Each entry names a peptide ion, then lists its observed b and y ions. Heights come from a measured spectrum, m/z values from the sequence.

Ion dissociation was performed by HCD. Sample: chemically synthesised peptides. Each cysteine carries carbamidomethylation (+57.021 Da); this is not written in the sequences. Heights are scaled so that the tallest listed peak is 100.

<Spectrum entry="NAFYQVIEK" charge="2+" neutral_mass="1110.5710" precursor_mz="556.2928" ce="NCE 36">
<m_z>147.113 186.087 276.155 333.156 389.239 488.308 616.366 779.430 926.498 997.535</m_z>
<RelativeIntensity>40 76 52 57 85 67 43 100 48 8</RelativeIntensity>
<assignment>"y1" "b2" "y2" "b3" "y3" "y4" "y5" "y6" "y7" "y8"</assignment>
</Spectrum>

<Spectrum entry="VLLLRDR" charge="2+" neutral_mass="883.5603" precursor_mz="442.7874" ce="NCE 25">
<m_z>175.119 213.160 280.169 290.146 326.244 336.711 393.253 446.247 559.331 595.429 672.415 710.456 785.499</m_z>
<RelativeIntensity>100 41 4 8 9 22 30 3 8 5 15 68 2</RelativeIntensity>
<assignment>"y1" "b2" "y4(2+)" "y2" "b3" "y5(2+)" "y6(2+)" "y3" "y4" "b5" "y5" "b6" "y6"</assignment>
</Spectrum>

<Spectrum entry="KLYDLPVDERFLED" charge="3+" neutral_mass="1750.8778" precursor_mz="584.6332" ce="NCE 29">
<m_z>134.045 242.186 263.087 317.184 365.710 376.171 405.250 520.277 560.269 615.330 633.361 679.341 688.864 730.413 745.406 808.384 809.927 829.482 923.411 944.509 1022.479 1119.532</m_z>
<RelativeIntensity>46 5 9 1 10 2 5 20 14 16 100 5 25 4 35 14 33 5 45 5 9 3</RelativeIntensity>
<assignment>"y1" "b2" "y2" "b5(2+)" "b6(2+)" "y3" "b3" "b4" "y9(2+)" "b10(2+)" "b5" "y5" "b11(2+)" "b6" "b12(2+)" "y6" "b13(2+)" "b7" "y7" "b8" "y8" "y9"</assignment>
</Spectrum>

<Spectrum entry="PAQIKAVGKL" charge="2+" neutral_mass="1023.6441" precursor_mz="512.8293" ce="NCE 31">
<m_z>132.102 169.097 297.156 317.218 410.240 447.282 464.303 609.372 615.419 708.440 728.503 765.462 856.561 927.599</m_z>
<RelativeIntensity>20 67 100 40 29 98 54 46 57 37 36 31 52 58</RelativeIntensity>
<assignment>"y1" "b2" "b3" "y3" "b4" "b9(2+)" "y9(2+)" "b6" "y6" "b7" "y7" "b8" "y8" "y9"</assignment>
</Spectrum>

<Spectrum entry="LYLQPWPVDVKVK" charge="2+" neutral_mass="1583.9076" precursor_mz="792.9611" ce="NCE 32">
<m_z>147.113 246.181 277.155 374.276 390.239 392.750 473.345 485.790 518.297 534.316 588.372 784.493 970.572 1067.625 1195.683 1308.767</m_z>
<RelativeIntensity>4 3 79 7 21 2 11 2 5 7 6 50 8 100 2 5</RelativeIntensity>
<assignment>"y1" "y2" "b2" "y3" "b3" "y7(2+)" "y4" "y8(2+)" "b4" "y9(2+)" "y5" "y7" "y8" "y9" "y10" "y11"</assignment>
</Spectrum>

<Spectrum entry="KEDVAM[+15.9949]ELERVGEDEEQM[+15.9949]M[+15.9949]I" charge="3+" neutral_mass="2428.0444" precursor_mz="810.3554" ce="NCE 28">
<m_z>132.102 279.137 373.172 426.173 466.723 472.240 543.277 554.231 609.295 658.829 687.340 690.313 751.861 809.375 819.355 873.896 938.417 1002.447 1075.964 1149.482</m_z>
<RelativeIntensity>9 65 13 38 4 12 5 8 19 17 15 9 27 47 7 69 80 100 36 6</RelativeIntensity>
<assignment>"y1" "y2" "b3" "y3" "b8(2+)" "b4" "b5" "y4" "b10(2+)" "b11(2+)" "b12(2+)" "b6" "b13(2+)" "b14(2+)" "b7" "b15(2+)" "b16(2+)" "b17(2+)" "b18(2+)" "b19(2+)"</assignment>
</Spectrum>

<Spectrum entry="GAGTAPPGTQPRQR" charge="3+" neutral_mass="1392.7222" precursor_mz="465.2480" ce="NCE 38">
<m_z>129.066 175.119 186.087 287.135 303.178 342.699 358.172 393.222 421.733 470.260 518.786 554.305 556.331 604.828 633.339 842.459 939.512</m_z>
<RelativeIntensity>14 8 5 4 3 1 1 1 7 100 98 21 4 3 11 3 9</RelativeIntensity>
<assignment>"b2" "y1" "b3" "b4" "y2" "y5(2+)" "b5" "y6(2+)" "y7(2+)" "y8(2+)" "y9(2+)" "y10(2+)" "y4" "y11(2+)" "y12(2+)" "y7" "y8"</assignment>
</Spectrum>

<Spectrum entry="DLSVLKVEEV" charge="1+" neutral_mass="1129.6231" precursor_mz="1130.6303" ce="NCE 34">
<m_z>118.086 229.118 316.150 376.171 415.219 528.303 603.335 656.398 716.419 755.466 884.509 1013.551</m_z>
<RelativeIntensity>4 51 86 4 100 59 55 14 27 98 29 18</RelativeIntensity>
<assignment>"y1" "b2" "b3" "y3" "b4" "b5" "y5" "b6" "y6" "b7" "b8" "b9"</assignment>
</Spectrum>

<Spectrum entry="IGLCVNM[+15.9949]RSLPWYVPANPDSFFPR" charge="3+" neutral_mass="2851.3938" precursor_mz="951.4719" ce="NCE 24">
<m_z>272.172 490.235 524.257 574.280 580.799 623.814 629.326 653.341 722.365 768.367 803.897 846.912 853.431 865.420 901.958 937.476 979.463 994.498 1047.507 1050.500 1147.553 1155.560 1160.591 1205.094 1246.621 1285.109 1409.685 1443.724 1606.787 1692.817 1705.855</m_z>
<RelativeIntensity>2 2 3 41 5 7 4 4 14 2 34 10 31 15 1 1 7 2 4 4 100 3 28 2 11 2 6 2 3 2 10</RelativeIntensity>
<assignment>"y2" "y8(2+)" "b9(2+)" "y10(2+)" "b10(2+)" "y11(2+)" "b11(2+)" "y5" "b12(2+)" "y6" "b13(2+)" "y14(2+)" "b14(2+)" "y7" "b15(2+)" "b16(2+)" "y8" "b17(2+)" "b9" "y9" "y10" "y19(2+)" "b10" "y20(2+)" "y11" "y21(2+)" "y12" "b12" "b13" "y14" "b14"</assignment>
</Spectrum>

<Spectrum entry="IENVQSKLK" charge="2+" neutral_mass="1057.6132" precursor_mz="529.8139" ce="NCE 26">
<m_z>147.113 243.134 260.197 357.177 388.292 408.751 456.245 473.272 475.324 584.304 603.382 702.451 816.494 912.515 945.536</m_z>
<RelativeIntensity>12 53 7 21 4 34 9 37 15 3 33 18 100 12 30</RelativeIntensity>
<assignment>"y1" "b2" "y2" "b3" "y3" "y7(2+)" "b4" "y8(2+)" "y4" "b5" "y5" "y6" "y7" "b8" "y8"</assignment>
</Spectrum>

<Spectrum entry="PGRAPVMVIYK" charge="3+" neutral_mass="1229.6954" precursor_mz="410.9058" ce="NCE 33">
<m_z>147.113 156.095 191.614 240.140 261.668 289.674 310.176 311.183 355.194 382.220 404.729 423.260 425.249 460.767 461.271 479.272 522.329 567.329 578.341 653.369 709.381 752.438 808.450 921.534</m_z>
<RelativeIntensity>54 2 16 48 2 20 100 30 21 30 9 30 1 2 2 5 24 16 67 23 55 2 29 6</RelativeIntensity>
<assignment>"y1" "b3(2+)" "b4(2+)" "b5(2+)" "y4(2+)" "b6(2+)" "y2" "b3" "b7(2+)" "b4" "b8(2+)" "y3" "y7(2+)" "y8(2+)" "b9(2+)" "b5" "y4" "y10(2+)" "b6" "y5" "b7" "y6" "b8" "b9"</assignment>
</Spectrum>

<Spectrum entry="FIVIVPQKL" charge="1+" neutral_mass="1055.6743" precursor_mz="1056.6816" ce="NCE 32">
<m_z>260.197 261.160 360.228 388.255 473.312 485.308 572.381 584.377 697.461</m_z>
<RelativeIntensity>33 34 100 5 35 99 6 17 4</RelativeIntensity>
<assignment>"y2" "b2" "b3" "y3" "b4" "y4" "b5" "y5" "y6"</assignment>
</Spectrum>

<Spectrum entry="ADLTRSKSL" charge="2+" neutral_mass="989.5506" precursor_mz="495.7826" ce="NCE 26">
<m_z>132.102 187.071 219.134 300.155 386.719 402.751 430.235 460.264 590.362 691.410 772.431 804.494</m_z>
<RelativeIntensity>12 19 50 6 19 100 50 31 12 31 75 25</RelativeIntensity>
<assignment>"y1" "b2" "y2" "b3" "b7(2+)" "y7(2+)" "b8(2+)" "y8(2+)" "y5" "y6" "b7" "y7"</assignment>
</Spectrum>

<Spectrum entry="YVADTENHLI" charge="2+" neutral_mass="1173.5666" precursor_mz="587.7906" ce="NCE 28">
<m_z>132.102 245.186 263.139 334.176 382.245 496.288 625.330 726.378 841.405 912.442 930.395 1011.511</m_z>
<RelativeIntensity>5 3 50 5 7 6 4 15 18 100 2 8</RelativeIntensity>
<assignment>"y1" "y2" "b2" "b3" "y3" "y4" "y5" "y6" "y7" "y8" "b8" "y9"</assignment>
</Spectrum>